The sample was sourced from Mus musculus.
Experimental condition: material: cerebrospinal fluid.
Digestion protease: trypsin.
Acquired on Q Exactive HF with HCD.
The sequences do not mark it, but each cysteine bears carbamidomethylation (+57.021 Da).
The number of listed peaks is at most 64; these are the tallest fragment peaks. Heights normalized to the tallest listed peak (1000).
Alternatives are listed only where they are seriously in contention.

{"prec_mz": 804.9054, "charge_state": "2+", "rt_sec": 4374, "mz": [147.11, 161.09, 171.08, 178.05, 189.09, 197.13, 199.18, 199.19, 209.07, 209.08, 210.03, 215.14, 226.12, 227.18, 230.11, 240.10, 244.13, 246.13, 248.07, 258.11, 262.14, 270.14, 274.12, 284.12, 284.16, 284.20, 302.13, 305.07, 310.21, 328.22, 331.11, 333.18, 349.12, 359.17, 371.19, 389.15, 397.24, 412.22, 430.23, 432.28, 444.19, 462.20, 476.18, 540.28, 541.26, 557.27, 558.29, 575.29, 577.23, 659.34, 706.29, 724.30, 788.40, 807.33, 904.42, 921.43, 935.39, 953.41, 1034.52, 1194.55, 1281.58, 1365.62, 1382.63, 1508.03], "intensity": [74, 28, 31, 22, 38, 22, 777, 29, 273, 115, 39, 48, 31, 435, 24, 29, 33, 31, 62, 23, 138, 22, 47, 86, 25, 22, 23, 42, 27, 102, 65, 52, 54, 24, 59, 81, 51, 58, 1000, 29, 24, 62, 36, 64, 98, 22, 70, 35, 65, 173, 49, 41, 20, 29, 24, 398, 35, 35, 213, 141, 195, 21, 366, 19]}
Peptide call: IITSCLDFTQPADK [0.99]
PTMs: only the fixed ones
Formula: C70H113N17O24S
Calculated mass: 1607.7865 Da
Precursor mass error: +6.0 ppm
Matched intensity: 83%
Backbone bonds with an ion: 11 of 13
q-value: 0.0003
Source protein: Autotaxin (Enpp2, Q9R1E6)
Location: 770-783
Order not shown by the fragments: D7-F8
Annotated peaks:
147.11  y1
161.09  internal-TS-CO
171.08  internal-TS-H2O
189.09  internal-TS
197.13  internal-IT-H2O
199.18  a2
215.14  internal-IT
226.12  internal-QP
227.18  b2
230.11  internal-TQ
244.13  y2-H2O
246.13  internal-CL-CO
248.07  internal-SC
262.14  y2
274.12  internal-CL
284.12  internal-PAD
310.21  b3-H2O
328.22  b3
331.11  internal-TSC-H2O
333.18  y3
349.12  internal-TSC
389.15  internal-CLD
397.24  b4-H2O
412.22  y4-H2O
430.23  y4
462.20  internal-ITSC
476.18  internal-SCLD
540.28  y5-H2O
541.26  y5-NH3
557.27  b5-H2O
558.29  y5
575.29  b5
659.34  y6
788.40  y7-H2O
921.43  y8
1034.52  y9
1194.55  y10
1281.58  y11
1382.63  y12